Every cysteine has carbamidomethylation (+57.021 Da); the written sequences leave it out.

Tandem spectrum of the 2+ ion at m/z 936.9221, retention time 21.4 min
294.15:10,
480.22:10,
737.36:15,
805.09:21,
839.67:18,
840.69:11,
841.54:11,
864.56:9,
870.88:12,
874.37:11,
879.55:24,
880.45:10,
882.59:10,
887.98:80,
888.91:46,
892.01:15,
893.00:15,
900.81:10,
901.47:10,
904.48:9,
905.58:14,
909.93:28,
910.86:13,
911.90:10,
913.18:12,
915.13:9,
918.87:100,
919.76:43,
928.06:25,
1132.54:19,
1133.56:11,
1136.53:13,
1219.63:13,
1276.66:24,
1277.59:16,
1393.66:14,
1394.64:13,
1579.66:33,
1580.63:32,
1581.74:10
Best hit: YTSSSAGSGGSGHSGIADFK, probability 0.90
Modifications: none
Elemental formula: C78H117N23O31
Mass error: +0.6 ppm
Explained intensity: 35%
Bonds covered: 8 of 19
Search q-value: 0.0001
Source protein: Uncharacterized protein (CHLRE_02g142206v5, A0A2K3E4D4)
Measured neutral mass: 1871.830 Da
Order not fixed by the main ion series: Y1-T2, S3-A6, G9-G12, S14-I16, A17-D18, F19-K20
Fragment ions: 294.15 = y2, 480.22 = y4, 737.36 = y7, 805.09 = y18++, 874.37 = y8, 928.06 = parent-H2O++, 1132.54 = y12, 1133.56 = y12 isotope, 1136.53 = b13, 1219.63 = y13, 1276.66 = y14, 1277.59 = y14 isotope, 1393.66 = b16, 1394.64 = b16 isotope, 1579.66 = b18, 1580.63 = b18 isotope

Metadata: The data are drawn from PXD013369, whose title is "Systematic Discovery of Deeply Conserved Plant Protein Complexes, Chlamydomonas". This sample is of Chlamydomonas reinhardtii origin. Conditions of this sample: run type: fraction series; material: whole cells; fraction: 50. Protease: trypsin. Frag. method: CID. Fragment tolerance: 0.5 m/z.